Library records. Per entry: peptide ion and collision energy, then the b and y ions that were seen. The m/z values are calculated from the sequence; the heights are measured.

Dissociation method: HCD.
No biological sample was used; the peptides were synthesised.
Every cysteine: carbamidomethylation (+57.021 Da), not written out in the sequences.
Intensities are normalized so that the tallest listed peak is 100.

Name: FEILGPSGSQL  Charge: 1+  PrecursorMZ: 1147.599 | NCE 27
260.160 | 2 <y2> / 277.118 | 9 <b2> / 347.193 | 2 <y3> / 390.202 | 12 <b3>
404.214 | 2 <y4> / 491.246 | 1 <y5> / 503.286 | 3 <b4> / 560.308 | 3 <b5>
588.299 | 72 <y6> / 645.320 | 100 <y7> / 657.361 | 1 <b6> / 744.393 | 6 <b7>
758.404 | 38 <y8> / 801.414 | 6 <b8> / 871.488 | 12 <y9> / 888.446 | 9 <b9>
1016.505 | 11 <b10>

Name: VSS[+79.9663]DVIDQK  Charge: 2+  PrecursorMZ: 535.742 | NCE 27
147.113 | 22 <y1> / 187.108 | 64 <b2> / 275.171 | 94 <y2> / 301.679 | 4 <y5++>
354.106 | 8 <b3> / 390.198 | 90 <y3> / 469.133 | 26 <b4> / 486.208 | 17 <y8++>
503.282 | 100 <y4> / 568.201 | 14 <b5> / 602.351 | 40 <y5> / 717.378 | 32 <y6>
796.312 | 10 <b7> / 884.376 | 77 <y7> / 971.408 | 79 <y8>

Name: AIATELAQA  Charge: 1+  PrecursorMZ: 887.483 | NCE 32
185.128 | 45 <b2> / 218.114 | 23 <y2> / 256.166 | 40 <b3> / 289.151 | 11 <y3>
357.213 | 27 <b4> / 402.235 | 5 <y4> / 486.256 | 100 <b5> / 599.340 | 25 <b6>
670.377 | 10 <b7> / 798.436 | 2 <b8>

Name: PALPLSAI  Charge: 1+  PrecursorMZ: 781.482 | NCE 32
132.102 | 3 <y1> / 169.097 | 29 <b2> / 203.139 | 2 <y2> / 282.181 | 27 <b3>
290.171 | 11 <y3> / 379.234 | 21 <b4> / 403.255 | 4 <y4> / 492.318 | 12 <b5>
500.308 | 100 <y5> / 579.350 | 11 <b6> / 613.392 | 13 <y6> / 650.387 | 9 <b7>

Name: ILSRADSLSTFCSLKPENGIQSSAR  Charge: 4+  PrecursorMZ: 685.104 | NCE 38
175.119 | 30 <y1> / 227.175 | 7 <b2> / 246.156 | 6 <y2> / 333.188 | 8 <y3>
420.220 | 33 <y4> / 470.309 | 3 <b4> / 481.239 | 3 <y9++> / 529.765 | 4 <y10++>
548.279 | 71 <y5> / 593.812 | 12 <y11++> / 650.354 | 4 <y12++> / 656.373 | 26 <b6>
661.363 | 5 <y6> / 676.337 | 3 <b12++> / 718.384 | 15 <y7> / 743.405 | 42 <b7>
773.886 | 5 <y14++> / 832.427 | 15 <y8> / 847.420 | 6 <y15++> / 856.489 | 20 <b8>
943.521 | 11 <b9> / 961.470 | 7 <y9> / 1041.518 | 17 <y19++> / 1044.568 | 11 <b10>
1058.522 | 100 <y10> / 1186.617 | 9 <y11> / 1351.667 | 3 <b12> / 1438.699 | 3 <b13>
1551.784 | 4 <b14>

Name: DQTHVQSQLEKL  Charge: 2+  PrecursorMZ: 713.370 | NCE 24
244.093 | 30 <b2> / 260.197 | 92 <y2> / 345.140 | 9 <b3> / 389.239 | 27 <y3>
462.712 | 5 <b8++> / 482.199 | 41 <b4> / 502.324 | 17 <y4> / 519.254 | 12 <b9++>
541.304 | 40 <y9++> / 581.268 | 52 <b5> / 583.775 | 13 <b10++> / 591.828 | 63 <y10++>
630.382 | 6 <y5> / 647.823 | 29 <b11++> / 655.857 | 50 <y11++> / 709.326 | 43 <b6>
717.414 | 34 <y6> / 796.358 | 11 <b7> / 845.473 | 42 <y7> / 924.417 | 32 <b8>
944.541 | 32 <y8> / 1037.501 | 45 <b9> / 1081.600 | 20 <y9> / 1166.544 | 100 <b10>
1182.648 | 16 <y10>

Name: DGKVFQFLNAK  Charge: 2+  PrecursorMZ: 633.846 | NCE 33
147.113 | 21 <y1> / 173.056 | 2 <b2> / 218.150 | 23 <y2> / 301.151 | 31 <b3>
332.193 | 42 <y3> / 338.177 | 2 <b6++> / 400.219 | 61 <b4> / 411.711 | 2 <b7++>
445.277 | 24 <y4> / 547.287 | 14 <b5> / 547.821 | 12 <y9++> / 560.793 | 2 <b10++>
576.332 | 21 <y10++> / 592.345 | 35 <y5> / 675.346 | 10 <b6> / 720.404 | 24 <y6>
822.414 | 13 <b7> / 867.472 | 100 <y7> / 935.499 | 6 <b8> / 966.541 | 48 <y8>
1049.542 | 3 <b9> / 1094.636 | 1 <y9> / 1120.579 | 3 <b10>

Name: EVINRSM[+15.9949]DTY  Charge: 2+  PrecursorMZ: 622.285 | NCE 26
182.081 | 51 <y1> / 229.118 | 55 <b2> / 283.129 | 33 <y2> / 342.202 | 7 <b3>
398.156 | 6 <y3> / 481.224 | 7 <b8++> / 508.229 | 16 <y8++> / 531.748 | 26 <b9++>
545.191 | 3 <y4> / 557.763 | 2 <y9++> / 612.346 | 14 <b5> / 632.223 | 7 <y5>
699.378 | 8 <b6> / 788.324 | 16 <y6> / 846.414 | 23 <b7> / 902.367 | 71 <y7>
961.441 | 29 <b8> / 1015.451 | 100 <y8> / 1062.488 | 24 <b9> / 1114.520 | 2 <y9>

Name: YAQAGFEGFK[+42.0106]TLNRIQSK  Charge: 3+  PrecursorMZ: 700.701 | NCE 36
147.113 | 18 <y1> / 234.145 | 51 <y2> / 235.108 | 52 <b2> / 362.203 | 15 <y3>
363.166 | 43 <b3> / 434.203 | 9 <b4> / 475.287 | 11 <y4> / 565.338 | 20 <y9++>
631.389 | 17 <y5> / 638.872 | 13 <y10++> / 667.383 | 51 <y11++> / 731.904 | 37 <y12++>
745.432 | 44 <y6> / 805.438 | 14 <y13++> / 833.949 | 33 <y14++> / 858.516 | 48 <y7>
869.468 | 34 <y15++> / 959.563 | 100 <y8> / 1129.669 | 58 <y9> / 1276.737 | 17 <y10>
1333.759 | 51 <y11> / 1462.801 | 12 <y12> / 1666.891 | 4 <y14>

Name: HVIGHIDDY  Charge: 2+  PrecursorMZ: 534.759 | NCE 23
182.081 | 16 <y1> / 237.135 | 36 <b2> / 272.653 | 9 <b5++> / 297.108 | 11 <y2>
329.195 | 12 <b6++> / 350.219 | 6 <b3> / 386.709 | 49 <b7++> / 407.240 | 3 <b4>
412.135 | 9 <y3> / 444.222 | 100 <b8++> / 525.219 | 5 <y4> / 544.299 | 27 <b5>
657.383 | 19 <b6> / 662.278 | 3 <y5> / 719.299 | 9 <y6> / 772.410 | 6 <b7>
832.384 | 43 <y7> / 887.437 | 7 <b8> / 931.452 | 15 <y8>

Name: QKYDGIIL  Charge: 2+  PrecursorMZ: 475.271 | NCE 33
132.102 | 100 <y1> / 245.186 | 82 <y2> / 257.161 | 12 <b2> / 592.273 | 18 <b5>
705.357 | 86 <b6> / 818.441 | 16 <b7>

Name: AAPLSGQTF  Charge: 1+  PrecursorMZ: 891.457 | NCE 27
166.086 | 2 <y1> / 240.134 | 7 <b3> / 267.134 | 3 <y2> / 353.218 | 4 <b4>
395.193 | 2 <y3> / 440.250 | 8 <b5> / 497.272 | 4 <b6> / 539.246 | 7 <y5>
625.330 | 14 <b7> / 726.378 | 12 <b8> / 749.383 | 100 <y7> / 820.420 | 2 <y8>